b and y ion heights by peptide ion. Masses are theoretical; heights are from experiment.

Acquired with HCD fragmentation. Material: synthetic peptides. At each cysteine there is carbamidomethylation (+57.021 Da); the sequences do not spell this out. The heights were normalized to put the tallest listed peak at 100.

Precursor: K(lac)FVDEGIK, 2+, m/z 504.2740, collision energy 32
(660.356 100) y6
(807.425 68) y7
(147.113 52) y1
(561.288 37) y5
(348.192 31) b2
(446.261 31) y4
(317.218 25) y3
(447.260 22) b3
(562.287 17) b4
(260.197 6) y2
(748.351 4) b6
(404.216 2) y7(2+)
(691.330 1) b5
(861.435 1) b7
(346.169 1) b5(2+)

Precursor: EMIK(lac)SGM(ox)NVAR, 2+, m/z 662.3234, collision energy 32
(750.356 100) y7
(663.324 63) y6
(261.090 53) b2
(950.472 42) y8
(175.119 22) y1
(246.156 20) y2
(475.740 13) y8(2+)
(1063.556 12) y9
(532.282 12) y9(2+)
(606.303 7) y5
(374.174 5) b3
(345.224 5) y3
(459.267 4) y4
(574.291 4) b4
(597.802 1) y10(2+)
(1194.597 1) y10
(718.344 1) b6
(575.268 1) b10(2+)
(332.166 1) y6(2+)

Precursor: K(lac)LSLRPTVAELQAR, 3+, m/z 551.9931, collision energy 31
(670.886 100) y12(2+)
(727.428 34) y13(2+)
(175.119 14) y1
(201.123 14) b3(2+)
(687.378 13) y6
(487.299 13) y4
(401.239 9) b3
(314.207 9) b2
(616.341 7) y5
(627.370 7) y11(2+)
(344.193 6) y6(2+)
(984.547 6) y9
(444.251 4) y8(2+)
(584.340 4) b10(2+)
(374.215 4) y3
(670.425 4) b5
(484.300 4) b8(2+)
(570.828 3) y10(2+)
(868.525 3) b7
(246.156 3) y2
(434.766 3) b7(2+)
(335.716 3) b5(2+)
(887.495 2) y8
(519.819 2) b9(2+)
(1038.631 2) b9
(492.777 2) y9(2+)
(244.153 2) y4(2+)
(786.447 2) y7
(1167.673 1) b10
(740.430 1) b13(2+)
(1280.757 1) b11
(393.727 1) y7(2+)
(704.912 1) b12(2+)

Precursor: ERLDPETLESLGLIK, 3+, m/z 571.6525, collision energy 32
(514.262 100) b4
(759.461 78) y7
(841.405 45) b7
(630.419 40) y6
(740.357 36) b6
(872.545 35) y8
(147.113 31) y1
(611.315 28) b5
(973.593 27) y9
(260.197 24) y2
(187.144 22) y3(2+)
(421.206 22) b7(2+)
(430.302 18) y4
(954.489 10) b8
(543.386 8) y5
(670.838 4) b12(2+)
(306.161 3) b5(2+)
(286.151 3) b2
(1102.635 3) y10
(1170.564 3) b10
(373.281 2) y3
(370.682 1) b6(2+)

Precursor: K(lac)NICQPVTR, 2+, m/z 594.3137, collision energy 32
(315.166 100) b2
(472.288 93) y4
(428.250 56) b3
(600.346 36) y5
(175.119 23) y1
(276.167 14) y2
(375.235 4) y3
(494.256 1) y8(2+)
(912.461 1) b7
(358.673 1) b5(2+)
(507.258 1) b8(2+)

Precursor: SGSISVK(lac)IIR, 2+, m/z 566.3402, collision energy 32
(787.504 100) y6
(700.472 28) y5
(232.093 27) b3
(601.403 25) y4
(288.203 16) y2
(175.119 15) y1
(145.061 11) b2
(900.588 10) y7
(401.287 10) y3
(987.620 5) y8
(432.209 5) b5
(345.177 4) b4
(394.255 3) y6(2+)
(531.277 2) b6
(450.797 2) y7(2+)
(350.739 1) y5(2+)
(844.477 1) b8
(479.284 1) b9(2+)
(1044.641 1) y9
(731.393 1) b7
(494.313 1) y8(2+)

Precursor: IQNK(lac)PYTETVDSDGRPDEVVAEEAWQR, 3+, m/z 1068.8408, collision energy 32
(1325.107 100) y23(2+)
(556.309 34) b4
(242.150 26) b2
(356.193 10) b3
(1080.004 10) y19(2+)
(821.403 10) y14(2+)
(1482.186 9) y25(2+)
(1425.165 8) y24(2+)
(979.946 6) y17(2+)
(922.432 6) y16(2+)
(1059.485 5) b18(2+)
(1029.480 5) y18(2+)
(1216.596 4) y10
(1195.049 4) y21(2+)
(1144.525 4) y20(2+)
(489.257 3) y3
(1276.580 2) y22(2+)
(889.416 2) y7
(560.294 2) y4
(175.119 1) y1
(1641.798 1) y14
(1087.553 1) y9
(1046.515 1) b8
(988.485 1) y8
(1428.675 1) y12
(303.178 1) y2
(1246.631 1) b10
(544.280 1) y9(2+)
(878.916 1) y15(2+)
(818.379 1) y6
(1563.717 1) b13
(816.425 1) b6

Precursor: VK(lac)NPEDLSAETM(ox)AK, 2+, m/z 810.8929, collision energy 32
(300.192 100) b2
(1207.551 53) y11
(414.235 45) b3
(147.113 41) y1
(466.233 35) y4
(753.345 28) y7
(595.276 21) y5
(666.313 21) y6
(1321.594 15) y12
(981.456 15) y9
(604.279 10) y11(2+)
(761.359 9) y13(2+)
(511.287 6) b4
(218.150 6) y2
(1521.710 6) y13
(866.429 5) y8
(1110.498 3) y10

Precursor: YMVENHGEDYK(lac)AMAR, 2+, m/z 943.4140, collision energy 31
(1112.504 100) y9
(625.285 50) y10(2+)
(682.307 47) y11(2+)
(175.119 42) y1
(295.111 40) b2
(1249.563 40) y10
(746.828 33) y12(2+)
(861.882 27) y14(2+)
(394.180 23) b3
(796.362 21) y13(2+)
(448.234 15) y4
(960.388 14) b8
(1238.478 13) b10
(523.222 12) b4
(246.156 9) y2
(1363.606 8) y11
(1492.649 8) y12
(831.345 7) b7
(377.197 7) y3
(811.413 5) y6
(1055.483 4) y8
(648.350 4) y5
(1438.594 3) b11
(637.265 3) b5

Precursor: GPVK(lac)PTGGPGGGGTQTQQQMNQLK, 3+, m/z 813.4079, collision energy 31
(454.266 100) b4
(147.113 39) y1
(502.298 38) y4
(633.339 35) y5
(260.197 34) y2
(761.397 33) y6
(1118.562 31) y9
(889.456 29) y7
(254.150 27) b3
(155.081 26) b2
(766.409 23) b8
(1017.515 22) y8
(674.338 18) y11(2+)
(388.255 15) y3
(652.366 12) b6
(709.388 11) b7
(992.979 11) y20(2+)
(1091.548 10) b13
(920.484 8) b10
(711.355 8) b16(2+)
(836.907 7) y16(2+)
(977.505 7) b11
(551.319 7) b5
(355.198 6) b7(2+)
(596.801 6) b14(2+)
(1246.621 6) y10
(489.256 6) b11(2+)
(1192.596 5) b14
(1320.654 5) b15
(460.745 4) b10(2+)
(839.413 4) b18(2+)
(1421.702 4) b16
(1034.526 4) b12
(517.767 4) b12(2+)
(509.261 3) y8(2+)
(944.453 3) y19(2+)
(903.442 3) b19(2+)
(865.418 3) y17(2+)
(432.235 2) b9(2+)
(445.232 2) y7(2+)
(546.278 2) b13(2+)
(1404.690 2) y12
(863.462 2) b9
(788.381 2) y15(2+)
(1549.760 2) b17
(968.963 2) b20(2+)
(1090.013 2) b22(2+)
(893.929 1) y18(2+)
(702.849 1) y12(2+)
(1146.556 1) b23(2+)
(559.785 1) y9(2+)
(775.384 1) b17(2+)
(383.708 1) b8(2+)
(623.814 1) y10(2+)
(1347.669 1) y11
(1518.733 1) y14
(1677.819 1) b18
(759.870 1) y14(2+)
(1461.711 1) y13
(1093.037 1) y21(2+)
(660.831 1) b15(2+)
(1672.807 1) y16
(1142.571 1) y22(2+)

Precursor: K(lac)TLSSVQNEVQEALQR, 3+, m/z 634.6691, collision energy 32
(744.400 100) y6
(616.341 45) y5
(843.468 45) y7
(487.299 37) y4
(175.119 27) y1
(416.262 24) y3
(303.178 19) y2
(1086.554 19) y9
(530.269 17) b9(2+)
(816.446 14) b7
(302.171 14) b2
(465.748 12) b8(2+)
(589.319 12) b5
(415.255 12) b3
(688.388 11) b6
(408.727 10) b7(2+)
(972.511 9) y8
(1059.532 9) b9
(502.287 9) b4
(930.489 8) b8
(422.238 4) y7(2+)
(708.354 3) b12(2+)
(344.697 2) b6(2+)
(579.804 2) b10(2+)
(372.704 1) y6(2+)
(1486.738 1) b13
(1158.600 1) b10
(1214.612 1) y10
(208.634 1) y3(2+)
(1286.659 1) b11
(851.442 1) y15(2+)
(486.759 1) y8(2+)
(800.415 1) b14(2+)

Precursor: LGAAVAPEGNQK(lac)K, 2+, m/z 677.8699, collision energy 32
(872.447 100) y7
(943.484 58) y8
(242.150 41) b3
(313.187 36) b4
(171.113 21) b2
(1042.553 16) y9
(412.255 15) b5
(646.352 13) y5
(436.727 10) y7(2+)
(472.246 6) y8(2+)
(1113.590 6) y10
(347.229 5) y2
(775.394 5) y6
(483.293 4) b6
(475.287 3) y3
(147.113 3) y1
(589.330 3) y4
(1241.648 1) y12
(557.299 1) y10(2+)
(1184.627 1) y11
(709.388 1) b8
(580.345 1) b7
(880.452 1) b10

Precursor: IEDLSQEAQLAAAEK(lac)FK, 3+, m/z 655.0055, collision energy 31
(765.414 100) y6
(147.113 87) y1
(836.451 66) y7
(694.377 47) y5
(949.535 45) y8
(494.297 39) y3
(623.340 35) y4
(243.134 35) b2
(471.245 21) b4
(1014.474 21) b9
(358.161 20) b3
(294.181 16) y2
(558.277 13) b5
(475.271 9) y8(2+)
(1148.631 5) y10
(803.428 5) y14(2+)
(703.370 4) y12(2+)
(1277.674 3) y11
(1127.558 3) b10
(686.336 2) b6
(1077.594 2) y9
(539.301 1) y9(2+)